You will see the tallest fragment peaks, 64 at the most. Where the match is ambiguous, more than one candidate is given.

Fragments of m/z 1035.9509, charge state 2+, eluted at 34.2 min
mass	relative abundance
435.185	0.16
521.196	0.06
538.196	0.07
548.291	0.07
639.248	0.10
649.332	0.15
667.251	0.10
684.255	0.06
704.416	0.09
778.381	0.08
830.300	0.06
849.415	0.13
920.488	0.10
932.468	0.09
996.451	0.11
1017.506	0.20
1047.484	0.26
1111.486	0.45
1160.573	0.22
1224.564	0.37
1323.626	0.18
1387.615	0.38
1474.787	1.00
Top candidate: YYGGNEYIDM(ox)AETLC(cam)QK
Confidence: 0.99
Mods: oxidation on M10 and carbamidomethylation on C15; Monoisotopic mass: 2069.8710 Da; Mass error: +7.8 ppm; Residues whose order the peaks leave open: Y1-E6, L14-K17
Identified fragments: {"538.196": "b5-NH3", "548.291": "y4", "649.332": "y5", "684.255": "b6", "778.381": "y6", "830.300": "b7-NH3", "849.415": "y7", "996.451": "y8", "1047.484": "y9-CH4SO", "1111.486": "y9", "1224.564": "y10", "1323.626": "y11-CH4SO", "1387.615": "y11"}

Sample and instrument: The sample is from Arabidopsis thaliana. Conditions of this sample: strain: Col-0; time: 2.5 weeks growth; medium: soil, 16 hour photoperiod. Proteolysis was carried out with trypsin. What were the spectra measured on? Q Exactive.